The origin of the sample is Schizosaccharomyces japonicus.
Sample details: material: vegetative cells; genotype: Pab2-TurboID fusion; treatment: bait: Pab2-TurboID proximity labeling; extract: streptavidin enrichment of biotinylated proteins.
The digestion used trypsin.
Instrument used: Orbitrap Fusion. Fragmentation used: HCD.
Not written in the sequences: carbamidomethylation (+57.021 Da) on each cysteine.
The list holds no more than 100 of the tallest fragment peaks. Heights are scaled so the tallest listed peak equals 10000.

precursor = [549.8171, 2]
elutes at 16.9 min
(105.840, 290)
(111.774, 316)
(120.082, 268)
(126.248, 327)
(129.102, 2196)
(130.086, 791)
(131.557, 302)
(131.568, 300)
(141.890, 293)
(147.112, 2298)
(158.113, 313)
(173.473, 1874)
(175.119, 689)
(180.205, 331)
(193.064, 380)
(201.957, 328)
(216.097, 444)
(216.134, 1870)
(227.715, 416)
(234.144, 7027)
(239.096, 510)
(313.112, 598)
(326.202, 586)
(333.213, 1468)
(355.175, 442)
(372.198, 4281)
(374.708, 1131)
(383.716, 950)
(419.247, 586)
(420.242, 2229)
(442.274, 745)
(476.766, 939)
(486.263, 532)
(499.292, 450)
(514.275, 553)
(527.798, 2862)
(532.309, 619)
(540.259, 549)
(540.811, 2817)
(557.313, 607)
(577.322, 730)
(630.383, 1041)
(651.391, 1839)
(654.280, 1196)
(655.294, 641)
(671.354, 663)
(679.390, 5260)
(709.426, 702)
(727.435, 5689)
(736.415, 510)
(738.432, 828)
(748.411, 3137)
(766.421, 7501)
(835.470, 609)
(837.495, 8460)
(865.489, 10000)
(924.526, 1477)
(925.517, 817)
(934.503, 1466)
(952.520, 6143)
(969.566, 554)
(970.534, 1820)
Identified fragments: 147.112: y1 +K, 234.144: y2 +S, 333.213: y3 +V, 420.242: y4 +S, 630.383: y6 +PI, 727.435: y7 +P, 442.274: y8²⁺ +R, 499.292: y9²⁺ +N, 216.097: b2 +TN, 372.198: b3 +R, 679.390: b6 +PPI, 766.421: b7 +S, 383.716: b7²⁺, 865.489: b8 +V, 952.520: b9 +S, 476.766: b9²⁺, 129.102: y1-H2O, 130.086: y1-NH3, 216.134: y2-H2O, 709.426: y7-H2O, 355.175: b3-NH3, 748.411: b7-H2O, 374.708: b7-H2O²⁺, 934.503: b9-H2O, 651.391: a6, 837.495: a8, 924.526: a9, 540.811: parent-H2O²⁺
Peptide call: TNRPPISVSK
ID confidence: 0.99
Lower-ranked matches: none found
Precursor error: +0.3 ppm